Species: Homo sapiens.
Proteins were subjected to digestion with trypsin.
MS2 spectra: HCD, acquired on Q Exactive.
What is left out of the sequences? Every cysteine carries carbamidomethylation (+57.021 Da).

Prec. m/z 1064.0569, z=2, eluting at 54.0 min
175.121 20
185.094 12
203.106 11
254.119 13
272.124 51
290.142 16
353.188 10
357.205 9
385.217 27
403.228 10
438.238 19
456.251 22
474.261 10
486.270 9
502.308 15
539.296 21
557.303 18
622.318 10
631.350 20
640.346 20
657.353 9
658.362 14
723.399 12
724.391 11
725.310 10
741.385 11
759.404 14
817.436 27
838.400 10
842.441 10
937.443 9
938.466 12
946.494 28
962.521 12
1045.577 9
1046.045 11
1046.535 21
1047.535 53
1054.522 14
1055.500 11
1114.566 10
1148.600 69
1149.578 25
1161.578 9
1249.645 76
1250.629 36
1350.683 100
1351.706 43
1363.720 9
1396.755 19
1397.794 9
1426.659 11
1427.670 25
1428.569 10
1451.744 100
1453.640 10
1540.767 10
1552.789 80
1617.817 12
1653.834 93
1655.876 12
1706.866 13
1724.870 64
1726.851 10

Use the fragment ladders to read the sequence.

The precursor's neutral mass is 2126.099 Da, given m/z 1064.0569 and charge 2+.

y ladder (C-terminus first), start = water + proton (19.018):
y1 175.121: +156.103 = R
y(n) 502.308: +327.187 = a stretch of undetermined residues
y(n) 631.350: +129.042 = E
y(n) 946.494: +315.144 = a stretch of undetermined residues
y(n) 1047.535: +101.041 = T
y(n) 1148.600: +101.065 = T
y(n) 1249.645: +101.045 = T
y(n) 1350.683: +101.038 = T
y(n) 1451.744: +101.061 = T
y(n) 1552.789: +101.045 = T
y(n) 1653.834: +101.045 = T
y(n) 1724.870: +71.036 = A
Spacing between the final y ion and MH+: 402.24 = a stretch of undetermined residues

Start at 1.007 (a proton) and follow the b series from the N-terminus:
b2 203.106: +202.099 = maybe T + T
b3 290.142: +87.036 = S
b4 403.228: +113.086 = L/I
b5 474.261: +71.033 = A

Partial sequence: <202.099>SLATTTTTTT<315.144>E<327.187>R. Read L as L or I.

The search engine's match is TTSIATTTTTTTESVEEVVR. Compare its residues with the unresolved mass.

TT weighs 202.095, for the gap of 202.099.
ESV weighs 315.143, for the gap of 315.144.
EVV weighs 327.179, for the gap of 327.187.
The peptide's calculated mass is 2126.059 Da.

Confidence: 99%
Fragment annotation: 1350.683 (y12+), 1451.744 (y13+), 1653.834 (y15+), 1552.789 (y14+), 1249.645 (y11+), 1148.600 (y10+), 1724.870 (y16+), 1047.535 (y9+), 272.124 (b3-H2O+), 946.494 (y8+), 385.217 (b4-H2O+), 456.251 (b5-H2O+), 175.121 (y1+), 631.350 (y5+), 557.303 (b6-H2O+), 290.142 (b3+), 502.308 (y4+), 759.404 (b8-H2O+), 1706.866 (y16-H2O+), 185.094 (b2-H2O+), 203.106 (b2+), 403.228 (b4+), 474.261 (b5+)